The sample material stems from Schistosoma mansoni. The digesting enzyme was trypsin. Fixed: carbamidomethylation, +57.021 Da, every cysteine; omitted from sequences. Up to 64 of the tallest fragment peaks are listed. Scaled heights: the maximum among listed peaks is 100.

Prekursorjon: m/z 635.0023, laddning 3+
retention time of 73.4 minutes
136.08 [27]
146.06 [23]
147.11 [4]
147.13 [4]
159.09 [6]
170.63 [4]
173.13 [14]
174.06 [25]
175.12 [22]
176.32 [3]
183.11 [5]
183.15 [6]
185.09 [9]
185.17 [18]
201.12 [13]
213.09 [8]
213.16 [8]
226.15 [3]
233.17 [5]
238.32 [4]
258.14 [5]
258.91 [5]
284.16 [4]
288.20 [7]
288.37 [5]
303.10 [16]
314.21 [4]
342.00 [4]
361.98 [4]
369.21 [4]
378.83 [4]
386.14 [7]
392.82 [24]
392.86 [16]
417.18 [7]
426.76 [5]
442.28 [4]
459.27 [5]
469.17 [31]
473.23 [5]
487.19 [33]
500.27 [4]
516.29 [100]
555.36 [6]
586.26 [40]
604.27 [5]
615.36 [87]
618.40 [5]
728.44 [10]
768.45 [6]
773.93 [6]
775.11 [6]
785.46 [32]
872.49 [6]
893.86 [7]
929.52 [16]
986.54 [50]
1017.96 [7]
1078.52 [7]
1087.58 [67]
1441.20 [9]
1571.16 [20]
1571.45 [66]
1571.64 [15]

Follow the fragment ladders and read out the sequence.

A precursor at m/z 635.0023 with charge 3+ means a neutral mass of 1901.985 Da.

y ladder as read from the C-terminus, with water plus a proton (19.018) as the base:
y1 175.12: +156.10 = R
y2 288.20: +113.08 = L/I
y4 459.27: +171.07 = possibly G + N
y5 516.29: +57.02 = G
y6 615.36: +99.07 = V
y7 728.44: +113.08 = L/I
y8 785.46: +57.02 = G
y9 872.49: +87.03 = S
y10 929.52: +57.03 = G
y11 986.54: +57.02 = G
y12 1087.58: +101.04 = T
From the end of the y ladder to the whole peptide (MH+): 815.41 = an unresolved gap

b series, N-terminal residue first, counted from a proton (1.007):
b1 174.06: +173.05 = M with the terminal +42.01
b2 303.10: +129.04 = E
b? 604.27: +301.17 = an unresolved gap

Joining the ladders at b 604.27 and y 1087.58: 212.15 = possibly L/I + V

From these steps alone: (ac)-ME(301.17 Da)(212.15 Da)TGGSGLVG(171.07 Da)LR. I and L are not distinguished.

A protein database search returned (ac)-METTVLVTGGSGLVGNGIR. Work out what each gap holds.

Gap 301.17 -> TTV (301.164)
Gap 212.15 -> LV (212.152)
Gap 171.07 -> NG (171.064)
Total: 1901.988 Da calculated, 1901.985 Da from the precursor.

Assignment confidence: confident
Peak labels: 146.06 [a1] | 173.13 [int TV-CO] | 174.06 [b1] | 175.12 [y1] | 183.11 [int TV-H2O] | 185.17 [int VL-CO] | 201.12 [int TV] | 213.16 [int VL] | 258.14 [int VTG] | 288.20 [y2] | 303.10 [b2] | 314.21 [int TVL] | 386.14 [b3-H2O] | 459.27 [y4] | 487.19 [b4-H2O] | 516.29 [y5] | 586.26 [b5-H2O] | 604.27 [b5] | 615.36 [y6] | 728.44 [y7] | 785.46 [y8] | 872.49 [y9] | 929.52 [y10] | 986.54 [y11] | 1087.58 [y12]